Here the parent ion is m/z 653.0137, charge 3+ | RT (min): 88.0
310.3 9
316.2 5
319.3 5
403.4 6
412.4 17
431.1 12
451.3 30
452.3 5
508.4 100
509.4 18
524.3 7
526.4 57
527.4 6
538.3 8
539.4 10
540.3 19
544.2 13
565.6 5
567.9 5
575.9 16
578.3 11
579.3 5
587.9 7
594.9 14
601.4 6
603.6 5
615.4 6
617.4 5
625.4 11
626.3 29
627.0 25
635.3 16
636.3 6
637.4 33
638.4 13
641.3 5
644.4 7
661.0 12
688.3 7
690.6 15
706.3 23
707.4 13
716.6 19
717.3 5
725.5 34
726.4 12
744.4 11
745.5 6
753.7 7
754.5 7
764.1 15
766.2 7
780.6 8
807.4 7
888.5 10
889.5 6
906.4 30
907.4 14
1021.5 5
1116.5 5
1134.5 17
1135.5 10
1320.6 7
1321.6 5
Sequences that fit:
#1 TTDIFQTVDLWEGK(tmtpro) (confident)
Chemical formula: C83[13C]7H138N18[15N]2O28; Backbone bonds with an ion: 10 of 13; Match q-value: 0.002; Measured neutral mass: 1956.019 Da; Order taken from the database: T1-I4
Ion assignments:
310.3 9 ?
316.2 5 ?
319.3 5 y3++
403.4 6 ?
412.4 17 y4++
431.1 12 b4+
451.3 30 y1+
452.3 5 y1+ isotope
508.4 100 y2+
509.4 18 y2+ isotope
524.3 7 ?
526.4 57 y6++
527.4 6 ?
538.3 8 ?
539.4 10 ?
540.3 19 ?
544.2 13 ?
565.6 5 ?
567.9 5 b10++
575.9 16 y7++
578.3 11 b5+
579.3 5 b5+ isotope
587.9 7 ?
594.9 14 ?
601.4 6 ?
603.6 5 ?
615.4 6 ?
617.4 5 y8-H2O++
625.4 11 ?
626.3 29 y8++
627.0 25 ?
635.3 16 ?
636.3 6 ?
637.4 33 y3+
638.4 13 y3+ isotope
641.3 5 ?
644.4 7 ?
661.0 12 b11++
688.3 7 b6-H2O+
690.6 15 y9++
706.3 23 b6+
707.4 13 b6+ isotope
716.6 19 b12-H2O++
717.3 5 ?
725.5 34 b12++
726.4 12 ?
744.4 11 ?
745.5 6 ?
753.7 7 ?
754.5 7 ?
764.1 15 y10++
766.2 7 ?
780.6 8 ?
807.4 7 b7+
888.5 10 b8-H2O+
889.5 6 ?
906.4 30 b8+
907.4 14 b8+ isotope
1021.5 5 b9+
1116.5 5 b10-H2O+
1134.5 17 b10+
1135.5 10 b10+ isotope
1320.6 7 b11+
1321.6 5 b11+ isotope

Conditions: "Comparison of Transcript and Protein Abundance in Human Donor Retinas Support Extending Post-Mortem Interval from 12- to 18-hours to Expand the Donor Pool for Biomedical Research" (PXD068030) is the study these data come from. Sample from Homo sapiens. The sample: material: retina (macular punch inferior to fovea); mixed in multiplex: post-mortem interval 12 h and 18 h, 7 donors; fraction: high pH fraction 22% acetonitrile. Digestion enzyme: trypsin. Recorded with CID fragmentation (instrument: Orbitrap Eclipse). The fragment scans are low resolution (about ±0.5 m/z).